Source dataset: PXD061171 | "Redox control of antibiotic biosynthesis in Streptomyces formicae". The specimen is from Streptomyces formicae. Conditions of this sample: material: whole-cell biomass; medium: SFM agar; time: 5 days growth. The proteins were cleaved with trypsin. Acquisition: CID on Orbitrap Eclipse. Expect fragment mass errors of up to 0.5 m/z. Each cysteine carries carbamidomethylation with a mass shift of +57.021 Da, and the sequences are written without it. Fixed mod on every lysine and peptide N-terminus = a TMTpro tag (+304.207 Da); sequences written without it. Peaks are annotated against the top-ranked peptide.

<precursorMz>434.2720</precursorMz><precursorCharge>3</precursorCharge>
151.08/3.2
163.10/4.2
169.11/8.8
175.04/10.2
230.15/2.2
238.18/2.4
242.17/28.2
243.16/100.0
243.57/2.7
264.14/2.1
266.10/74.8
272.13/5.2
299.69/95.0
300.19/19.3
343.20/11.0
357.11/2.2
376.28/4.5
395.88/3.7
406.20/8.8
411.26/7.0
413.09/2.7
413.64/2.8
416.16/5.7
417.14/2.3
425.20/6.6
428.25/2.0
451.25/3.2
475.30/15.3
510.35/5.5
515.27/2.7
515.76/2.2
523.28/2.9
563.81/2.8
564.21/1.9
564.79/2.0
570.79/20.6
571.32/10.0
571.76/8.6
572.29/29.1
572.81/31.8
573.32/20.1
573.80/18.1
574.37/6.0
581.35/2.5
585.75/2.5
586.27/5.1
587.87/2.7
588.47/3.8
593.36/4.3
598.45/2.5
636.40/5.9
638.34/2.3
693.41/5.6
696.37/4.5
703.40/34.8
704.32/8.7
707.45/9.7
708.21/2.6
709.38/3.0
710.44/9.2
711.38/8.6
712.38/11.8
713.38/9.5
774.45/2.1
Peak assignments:
- 175.04: y1 +R
- 272.13: y2 +P
- 428.25: y3 +R
- 264.14: y4^2+ +V
- 598.45: y5 +A
- 299.69: y5^2+
- 376.28: b1 +A
- 475.30: b2 +V
- 588.47: b3 +L
- 703.40: b4 +D
- 774.45: b5 +A
- 515.27: b7^2+ +VR
- 563.81: b8^2+ +P
- 343.20: b4-H2O^2+
- 704.32: b4 13C
Proposed peptide: AVLDAVRPR
Confidence: 0.99
Mods: only the fixed ones | Monoisotopic mass: 1299.7948 Da | Precursor error: -0.5 ppm | Share of listed intensity explained: 27% | Source protein: Glycerophosphoryl diester phosphodiesterase (KY5_5818, A0A291QH44) | Organism: Streptomyces formicae | Observed mass: 1299.794 Da | Order taken from the database: none